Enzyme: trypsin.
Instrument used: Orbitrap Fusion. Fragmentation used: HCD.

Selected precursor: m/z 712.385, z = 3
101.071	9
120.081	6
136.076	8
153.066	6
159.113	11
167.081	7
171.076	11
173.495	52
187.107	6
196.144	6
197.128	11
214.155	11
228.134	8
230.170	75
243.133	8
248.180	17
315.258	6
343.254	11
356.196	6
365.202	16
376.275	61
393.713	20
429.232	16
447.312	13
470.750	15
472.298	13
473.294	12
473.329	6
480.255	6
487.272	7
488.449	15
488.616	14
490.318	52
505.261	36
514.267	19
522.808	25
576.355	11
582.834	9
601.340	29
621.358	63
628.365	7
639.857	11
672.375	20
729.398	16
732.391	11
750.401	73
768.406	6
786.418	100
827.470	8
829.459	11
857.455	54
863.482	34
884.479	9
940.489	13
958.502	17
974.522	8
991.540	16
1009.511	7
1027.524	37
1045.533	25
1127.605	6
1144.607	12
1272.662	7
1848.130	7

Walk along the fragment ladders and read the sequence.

The precursor ion at m/z 712.385 carries charge 3+, so its neutral mass is 2134.133 Da.

Reading from the C-terminal end, the y series starts at water plus a proton (19.018):
y1 376.275: +357.257 = K(+229.16)
y2 490.318: +114.043 = N
y3 621.358: +131.040 = M
y4 750.401: +129.043 = E
y5 863.482: +113.081 = L/I
y6 991.540: +128.058 = Q
Final y -> MH+: 1143.60 = unidentified residues

From the N-terminus, the b series, with one proton (1.007) as its origin:
b1 343.254: +342.247 = L/I with the terminal +229.16
b2 472.298: +129.044 = E
b3 601.340: +129.042 = E
b4 672.375: +71.035 = A
b5 729.398: +57.023 = G
b6 786.418: +57.020 = G
b7 857.455: +71.037 = A
b8 958.502: +101.047 = T
b9 1045.533: +87.031 = S
b10 1144.607: +99.074 = V
b11 1272.662: +128.055 = Q

The matching sequence is (tmt)-LEEAGGATSVQIEMNK(tmt), which has a calculated mass of 2134.135 Da. These steps cannot tell L from I.

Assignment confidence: 0.99
Assignments: 376.275 [y1+ +K(tmt)] | 490.318 [y2+ +N] | 621.358 [y3+ +M] | 750.401 [y4+ +E] | 863.482 [y5+ +I] | 991.540 [y6+ +Q] | 732.391 [y12++] | 343.254 [b1+ +(tmt)-L] | 472.298 [b2+ +E] | 601.340 [b3+ +E] | 672.375 [b4+ +A] | 729.398 [b5+ +G] | 786.418 [b6+ +G] | 857.455 [b7+ +A] | 958.502 [b8+ +T] | 1045.533 [b9+ +S] | 1144.607 [b10+ +V] | 1272.662 [b11+ +Q] | 473.294 [y2-NH3+] | 974.522 [y6-NH3+] | 487.272 [y6-H2O++] | 768.406 [b6-H2O+] | 940.489 [b8-H2O+] | 1027.524 [b9-H2O+] | 315.258 [a1+] | 829.459 [a7+] | 159.113 [int. SV-CO] | 187.107 [int. SV] | 228.134 [int. VQ] | 243.133 [int. IE] | 101.071 [Imm-Q] | 230.170 [tag ion]